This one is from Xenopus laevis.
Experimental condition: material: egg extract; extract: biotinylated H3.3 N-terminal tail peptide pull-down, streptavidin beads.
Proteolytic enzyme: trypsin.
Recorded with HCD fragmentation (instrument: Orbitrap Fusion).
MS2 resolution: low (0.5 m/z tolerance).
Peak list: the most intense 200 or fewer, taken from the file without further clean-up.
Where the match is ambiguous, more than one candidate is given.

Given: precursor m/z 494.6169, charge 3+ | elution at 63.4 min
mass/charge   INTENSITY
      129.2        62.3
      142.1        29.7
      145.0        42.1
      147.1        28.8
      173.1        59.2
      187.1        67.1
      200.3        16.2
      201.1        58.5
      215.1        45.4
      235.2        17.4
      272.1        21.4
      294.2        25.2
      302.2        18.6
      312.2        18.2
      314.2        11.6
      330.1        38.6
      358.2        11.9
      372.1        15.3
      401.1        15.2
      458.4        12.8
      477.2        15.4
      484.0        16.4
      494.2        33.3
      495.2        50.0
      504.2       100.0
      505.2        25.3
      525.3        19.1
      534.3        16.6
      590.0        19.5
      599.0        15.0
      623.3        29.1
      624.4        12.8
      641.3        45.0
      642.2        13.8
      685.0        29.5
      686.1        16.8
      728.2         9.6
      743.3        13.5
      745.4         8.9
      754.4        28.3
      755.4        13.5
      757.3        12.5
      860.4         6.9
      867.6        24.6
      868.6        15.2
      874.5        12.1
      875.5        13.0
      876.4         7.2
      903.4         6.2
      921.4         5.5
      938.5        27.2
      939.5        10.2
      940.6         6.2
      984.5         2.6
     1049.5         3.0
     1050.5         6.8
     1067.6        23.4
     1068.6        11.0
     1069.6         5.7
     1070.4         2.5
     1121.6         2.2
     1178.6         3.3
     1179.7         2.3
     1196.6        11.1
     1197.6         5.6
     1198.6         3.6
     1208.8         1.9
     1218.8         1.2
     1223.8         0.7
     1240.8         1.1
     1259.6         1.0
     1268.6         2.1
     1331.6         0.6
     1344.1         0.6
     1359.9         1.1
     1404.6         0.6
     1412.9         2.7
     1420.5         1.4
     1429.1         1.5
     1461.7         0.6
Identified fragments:
y1 +K: 147.1
y2 +F: 294.2
y4 +PL: 504.2
y5 +H: 641.3
y6 +I: 754.4
y7 +L: 867.6
y8 +A: 938.5
y9 +E: 1067.6
y9^2: 534.3
y10 +E: 1196.6
y10^2: 599.0
y12^2 +TA: 685.0
b2 +IT: 215.1
b7: 728.2
y1-H2O: 129.2
y5-H2O: 623.3
y8-NH3: 921.4
y9-H2O: 1049.5
y9-NH3: 1050.5
y9-H2O^2: 525.3
y10-H2O: 1178.6
y10-H2O^2: 590.0
a2: 187.1
y4 iso1: 505.2
y5-H2O iso1: 624.4
y5 iso1: 642.2
y6 iso1: 755.4
y7 iso1: 868.6
y8 iso1: 939.5
y9 iso1: 1068.6
y10-H2O iso1: 1179.7
y10 iso1: 1197.6
Top candidate: ITAEEALIHPLFK 0.99
Elemental formula: C70H112N16O19
Precursor mass error: -0.1 ppm
Cleavages seen: 11 of 12
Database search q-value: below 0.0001
Precursor neutral mass: 1480.829 Da
Residues whose order the peaks leave open: P10-L11